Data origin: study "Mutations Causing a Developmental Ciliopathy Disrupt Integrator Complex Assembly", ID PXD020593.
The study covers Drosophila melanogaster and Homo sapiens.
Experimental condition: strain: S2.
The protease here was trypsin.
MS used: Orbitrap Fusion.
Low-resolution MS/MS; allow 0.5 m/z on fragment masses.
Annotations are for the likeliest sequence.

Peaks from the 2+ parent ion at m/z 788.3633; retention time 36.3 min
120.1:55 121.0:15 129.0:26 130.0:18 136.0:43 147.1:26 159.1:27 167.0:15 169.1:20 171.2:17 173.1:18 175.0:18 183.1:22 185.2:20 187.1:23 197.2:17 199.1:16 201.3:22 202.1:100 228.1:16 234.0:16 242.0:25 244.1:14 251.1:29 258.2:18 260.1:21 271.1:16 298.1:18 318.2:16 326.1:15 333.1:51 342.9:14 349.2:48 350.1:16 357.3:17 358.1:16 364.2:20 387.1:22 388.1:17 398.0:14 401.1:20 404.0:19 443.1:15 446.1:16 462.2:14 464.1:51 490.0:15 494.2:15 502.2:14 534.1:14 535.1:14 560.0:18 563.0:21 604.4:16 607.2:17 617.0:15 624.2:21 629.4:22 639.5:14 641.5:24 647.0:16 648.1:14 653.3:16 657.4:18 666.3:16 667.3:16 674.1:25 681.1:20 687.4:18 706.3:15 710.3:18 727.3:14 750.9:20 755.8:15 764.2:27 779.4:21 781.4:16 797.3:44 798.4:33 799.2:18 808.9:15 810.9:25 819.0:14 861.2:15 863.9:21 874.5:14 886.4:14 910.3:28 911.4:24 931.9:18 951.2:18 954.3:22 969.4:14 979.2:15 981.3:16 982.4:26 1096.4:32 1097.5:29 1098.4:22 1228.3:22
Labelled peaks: [(147.1, "y1+"), (333.1, "y3+"), (464.1, "y4+"), (563.0, "y5+"), (710.3, "y6+"), (797.3, "y7+"), (910.3, "y8+"), (981.3, "y9+"), (1096.4, "y10+"), (202.1, "b2+"), (349.2, "b3+"), (666.3, "b6+"), (129.0, "y1-H2O+"), (462.2, "b4-H2O+"), (120.1, "imm(F)"), (350.1, "b3+ M+1")]
First choice: SNFMDAISFVMGEK (almost certain, 99%)
Modified residues: none; Elemental formula: C69H106N16O22S2; Bond coverage: 11 of 13; Source protein: Structural maintenance of chromosomes protein (SMC1, Q9VCD8); Residues: 62-75; Protein's organism: Drosophila melanogaster; Precursor neutral mass: 1574.712 Da